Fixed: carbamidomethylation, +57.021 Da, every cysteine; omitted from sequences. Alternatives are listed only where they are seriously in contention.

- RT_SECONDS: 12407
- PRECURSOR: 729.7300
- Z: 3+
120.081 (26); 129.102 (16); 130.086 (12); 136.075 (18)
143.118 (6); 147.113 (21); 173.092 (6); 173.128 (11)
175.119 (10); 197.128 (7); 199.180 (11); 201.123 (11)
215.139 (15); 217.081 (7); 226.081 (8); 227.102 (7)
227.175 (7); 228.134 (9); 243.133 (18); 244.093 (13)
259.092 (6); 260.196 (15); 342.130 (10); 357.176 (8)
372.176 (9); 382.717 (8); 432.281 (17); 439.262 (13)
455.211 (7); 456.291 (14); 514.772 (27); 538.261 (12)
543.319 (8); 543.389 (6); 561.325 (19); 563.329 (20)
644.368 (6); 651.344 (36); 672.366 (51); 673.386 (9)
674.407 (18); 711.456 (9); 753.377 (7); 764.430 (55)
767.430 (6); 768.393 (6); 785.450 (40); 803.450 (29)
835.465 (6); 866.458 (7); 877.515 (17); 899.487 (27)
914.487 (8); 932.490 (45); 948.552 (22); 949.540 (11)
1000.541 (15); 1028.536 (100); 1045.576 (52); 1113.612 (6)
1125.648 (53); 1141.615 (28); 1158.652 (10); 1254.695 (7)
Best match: RLSVSELNEILEEIETAIK isolated at M+1
Confidence: 90%
Mods: none
Chemical formula: C95H164N24O34
Calculated mass: 2185.1842 Da
Cleavages seen: 14 of 18
Measured neutral mass: 2186.168 Da (M+1 peak)
Ion assignments: y_1-H2O (129.102), y_1-NH3 (130.086), y_1 (147.113), int(TA) (173.092), int(LS-CO) (173.128), int(IL-CO) (199.180), int(LS) (201.123), int(EL-CO) (215.139), int(SE) (217.081), int(NE-H2O) (226.081), int(IL) (227.175), int(LN) (228.134), int(EL) (243.133), int(NE) (244.093), int(EE) (259.092), y_2 (260.196), int(ELN) (357.176), int(LEE) (372.176), y_4 (432.281), b_4-NH3 (439.262), b_4 (456.291), b_9 2+ (514.772), b_5 (543.319), y_5 (561.325), a_6 (644.368), b_6 (672.366), y_6 (674.407), b_7 (785.450), y_7 (803.450), b_8 (899.487), y_8-H2O (914.487), y_8 (932.490), a_9 (1000.541), b_9 (1028.536), y_9 (1045.576), b_10 (1141.615), y_10 (1158.652), b_11 (1254.695)

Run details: This one is from Homo sapiens. Sample details: run type: fraction series; strain: HEK293; material: cells; dose: 250 µg peptide; fraction: 03. Protease: trypsin. Fragmentation mode: HCD.